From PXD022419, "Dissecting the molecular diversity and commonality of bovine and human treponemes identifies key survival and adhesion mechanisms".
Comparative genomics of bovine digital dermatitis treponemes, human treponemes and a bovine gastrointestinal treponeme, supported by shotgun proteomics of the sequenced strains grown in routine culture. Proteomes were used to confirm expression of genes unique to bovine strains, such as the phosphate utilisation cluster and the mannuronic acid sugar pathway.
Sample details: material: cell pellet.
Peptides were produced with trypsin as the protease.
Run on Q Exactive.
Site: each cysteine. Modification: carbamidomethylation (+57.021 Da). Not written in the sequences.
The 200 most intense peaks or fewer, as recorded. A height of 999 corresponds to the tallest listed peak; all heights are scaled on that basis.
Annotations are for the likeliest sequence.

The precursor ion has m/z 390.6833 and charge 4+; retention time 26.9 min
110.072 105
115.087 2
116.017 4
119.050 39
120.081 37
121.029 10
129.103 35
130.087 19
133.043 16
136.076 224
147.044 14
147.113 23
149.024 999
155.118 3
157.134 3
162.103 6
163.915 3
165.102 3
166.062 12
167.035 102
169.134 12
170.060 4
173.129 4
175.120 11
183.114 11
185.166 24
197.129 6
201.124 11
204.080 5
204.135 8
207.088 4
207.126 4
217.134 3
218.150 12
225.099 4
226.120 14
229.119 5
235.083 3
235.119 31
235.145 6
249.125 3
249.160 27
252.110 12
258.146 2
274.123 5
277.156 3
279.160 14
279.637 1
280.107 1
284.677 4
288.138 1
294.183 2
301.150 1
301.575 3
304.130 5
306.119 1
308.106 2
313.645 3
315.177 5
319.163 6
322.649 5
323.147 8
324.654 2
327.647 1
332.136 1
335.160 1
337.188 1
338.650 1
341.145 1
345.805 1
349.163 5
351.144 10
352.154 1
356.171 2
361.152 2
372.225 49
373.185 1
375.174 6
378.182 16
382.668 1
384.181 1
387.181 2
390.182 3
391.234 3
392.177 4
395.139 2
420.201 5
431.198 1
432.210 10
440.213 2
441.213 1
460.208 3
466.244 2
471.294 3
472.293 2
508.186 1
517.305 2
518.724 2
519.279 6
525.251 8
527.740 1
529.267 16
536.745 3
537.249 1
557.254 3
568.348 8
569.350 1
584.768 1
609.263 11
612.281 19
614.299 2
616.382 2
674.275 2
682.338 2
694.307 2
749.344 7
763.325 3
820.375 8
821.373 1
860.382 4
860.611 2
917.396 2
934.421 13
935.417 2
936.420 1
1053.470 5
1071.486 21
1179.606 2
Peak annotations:
- 147.113: y1 +K
- 218.150: y2 +A
- 378.182: y3 +C
- 525.251: y4 +F
- 612.281: y5 +S
- 749.344: y6 +H
- 375.174: y6 2+
- 820.375: y7 +A
- 934.421: y8 +N
- 1071.486: y9 +H
- 584.768: y10 2+ +P
- 277.156: b2 +YL
- 129.103: y1-H2O
- 130.087: y1-NH3
- 201.124: y2-NH3
- 361.152: y3-NH3
- 917.396: y8-NH3
- 1053.470: y9-H2O
- 249.160: a2
- 323.147: int(HNA)
- 349.163: int(PHN)
- 395.139: int(SFC)
- 420.201: int(PHNA)
- 460.208: int(HNAH)
- 110.072: Imm-H
- 120.081: Imm-F
- 133.043: Imm-C(cam)
- 136.076: Imm-Y
- 821.373: y7 isotope
- 935.417: y8 isotope
- 936.420: y8 2nd isotope
Assignment: YLDPHNAHSFCAK (confident)
Theoretical neutral mass: 1558.6987 Da; Cleavages seen: 11 of 12; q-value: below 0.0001; Observed mass: 1558.704 Da